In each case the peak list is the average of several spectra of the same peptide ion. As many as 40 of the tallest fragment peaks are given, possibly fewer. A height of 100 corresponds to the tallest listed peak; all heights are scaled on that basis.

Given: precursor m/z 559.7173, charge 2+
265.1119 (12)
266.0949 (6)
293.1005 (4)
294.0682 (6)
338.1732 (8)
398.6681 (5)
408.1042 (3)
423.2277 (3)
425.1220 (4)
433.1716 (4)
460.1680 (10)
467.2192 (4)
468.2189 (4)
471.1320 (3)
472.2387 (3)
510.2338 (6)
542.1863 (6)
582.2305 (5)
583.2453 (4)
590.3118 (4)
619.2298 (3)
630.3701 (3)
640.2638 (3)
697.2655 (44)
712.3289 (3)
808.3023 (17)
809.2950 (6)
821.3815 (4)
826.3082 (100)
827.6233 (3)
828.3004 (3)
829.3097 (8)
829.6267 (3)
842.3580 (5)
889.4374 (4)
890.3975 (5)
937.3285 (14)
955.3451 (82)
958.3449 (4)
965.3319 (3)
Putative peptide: YEEDDEYR
Reliability: 99%
Elemental formula: C47H63N11O21; Intensity explained: 71%; Residues the ladder does not order: Y7-R8
Fragment ions: 826.3082 y6; 955.3451 y7; 697.2655 y5; 808.3023 y6-H2O; 937.3285 y7-H2O; 265.1119 a2; 338.1732 y2; 809.2950 y6-NH3; 582.2305 y4; 467.2192 y3; 293.1005 b2

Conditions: Species sampled: Zea mays. For these spectra the fragmentation method was CID.